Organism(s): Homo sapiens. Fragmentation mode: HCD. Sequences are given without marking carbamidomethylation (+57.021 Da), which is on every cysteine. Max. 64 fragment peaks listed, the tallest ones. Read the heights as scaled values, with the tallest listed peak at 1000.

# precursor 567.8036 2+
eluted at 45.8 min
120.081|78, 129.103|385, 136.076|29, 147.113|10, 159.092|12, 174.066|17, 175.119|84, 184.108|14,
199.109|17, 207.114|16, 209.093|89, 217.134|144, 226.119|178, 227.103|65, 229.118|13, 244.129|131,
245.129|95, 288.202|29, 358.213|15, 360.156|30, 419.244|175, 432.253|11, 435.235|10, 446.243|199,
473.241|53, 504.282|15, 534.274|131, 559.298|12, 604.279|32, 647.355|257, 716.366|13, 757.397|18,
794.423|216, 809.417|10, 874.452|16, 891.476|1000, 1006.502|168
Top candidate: KDPFLDMIR
ID confidence: firm, 99%
Modifications: none | Chemical formula: C51H83N13O14S | Backbone bonds with an ion: 8 of 8 | Precursor neutral mass: 1133.593 Da | Order taken from the database: none
Ion assignments:
  120.081 immonium F
  175.119 y1+
  217.134 PF-CO internal
  226.119 b2-H2O+
  227.103 b2-NH3+
  229.118 LD internal
  244.129 b2+
  245.129 PF internal
  288.202 y2+
  358.213 PFL internal
  360.156 DPF internal
  419.244 y3+
  446.243 y7++
  473.241 DPFL internal
  534.274 y4+
  604.279 PFLDM internal
  647.355 y5+
  716.366 b6+
  794.423 y6+
  874.452 y7-NH3+
  891.476 y7+
  1006.502 y8+